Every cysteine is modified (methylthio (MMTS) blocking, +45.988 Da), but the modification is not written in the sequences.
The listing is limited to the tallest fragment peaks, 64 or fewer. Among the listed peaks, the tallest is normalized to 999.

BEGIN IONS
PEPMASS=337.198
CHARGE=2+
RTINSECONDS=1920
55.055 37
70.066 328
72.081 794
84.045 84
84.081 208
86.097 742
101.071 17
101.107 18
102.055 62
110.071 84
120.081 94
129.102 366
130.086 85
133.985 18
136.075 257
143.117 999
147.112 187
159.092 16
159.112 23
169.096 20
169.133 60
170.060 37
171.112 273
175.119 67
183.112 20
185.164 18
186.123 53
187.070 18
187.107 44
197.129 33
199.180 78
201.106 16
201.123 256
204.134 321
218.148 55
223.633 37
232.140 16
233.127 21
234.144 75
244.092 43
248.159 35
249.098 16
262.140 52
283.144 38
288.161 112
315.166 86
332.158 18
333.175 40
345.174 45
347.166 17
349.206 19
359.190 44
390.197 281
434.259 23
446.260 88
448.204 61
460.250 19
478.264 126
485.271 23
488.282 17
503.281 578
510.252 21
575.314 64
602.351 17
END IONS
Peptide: AVLGEGK
Certainty: 99%
Alternative assignments: none close
Modifications: none | Monoisotopic mass: 672.3806 Da | Explained intensity: 68% | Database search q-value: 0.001 | Species: Saccharomyces cerevisiae | Measured neutral mass: 672.381 Da | Order taken from the database: none
Marked peaks: immonium V = 72.081, immonium E-H2O = 84.045, immonium K-NH3 = 84.081, immonium L/I = 86.097, immonium K = 101.107, immonium E = 102.055, y1-H2O = 129.102, y1-NH3 = 130.086, a2 = 143.117, y1 = 147.112, b2 = 171.112, y2-H2O = 186.123, int GE = 187.070, y2-NH3 = 187.107, y2 = 204.134, int GEG = 244.092, y3-H2O = 315.166, y3 = 333.175, y4 = 390.197, y5-H2O = 485.271, y5 = 503.281, y6 = 602.351

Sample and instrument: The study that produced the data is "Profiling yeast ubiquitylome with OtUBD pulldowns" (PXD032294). Organism(s): Saccharomyces cerevisiae. Experimental condition: material: whole cell lysate, affinity pulldown eluate; medium: YPD; time: mid-exponential phase. Cleaved with trypsin. What were the spectra measured on? Q Exactive.